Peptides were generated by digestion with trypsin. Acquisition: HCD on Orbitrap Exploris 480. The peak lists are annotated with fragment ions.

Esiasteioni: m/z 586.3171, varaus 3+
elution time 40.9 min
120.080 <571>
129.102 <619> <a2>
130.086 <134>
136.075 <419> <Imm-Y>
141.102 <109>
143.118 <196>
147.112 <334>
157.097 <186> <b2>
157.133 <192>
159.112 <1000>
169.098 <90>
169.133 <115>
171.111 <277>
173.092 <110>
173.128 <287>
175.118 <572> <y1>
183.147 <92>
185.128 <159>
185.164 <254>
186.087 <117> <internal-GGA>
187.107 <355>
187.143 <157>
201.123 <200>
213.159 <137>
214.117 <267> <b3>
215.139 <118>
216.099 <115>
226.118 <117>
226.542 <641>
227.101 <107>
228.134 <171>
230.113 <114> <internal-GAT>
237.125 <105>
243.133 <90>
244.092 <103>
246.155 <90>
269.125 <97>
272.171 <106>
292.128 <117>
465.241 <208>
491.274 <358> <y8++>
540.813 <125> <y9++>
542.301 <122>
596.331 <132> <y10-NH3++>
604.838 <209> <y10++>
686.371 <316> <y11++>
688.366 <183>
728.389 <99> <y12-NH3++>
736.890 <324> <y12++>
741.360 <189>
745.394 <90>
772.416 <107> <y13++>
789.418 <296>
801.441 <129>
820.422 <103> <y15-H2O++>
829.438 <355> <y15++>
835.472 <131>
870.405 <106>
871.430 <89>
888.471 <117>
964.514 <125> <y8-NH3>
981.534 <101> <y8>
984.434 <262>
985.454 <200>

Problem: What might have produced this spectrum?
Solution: VGGATYQVPVEVRPER
Match confidence: 99%
Runners-up: none in contention

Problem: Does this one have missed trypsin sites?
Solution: No.

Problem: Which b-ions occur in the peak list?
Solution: b2 and b3.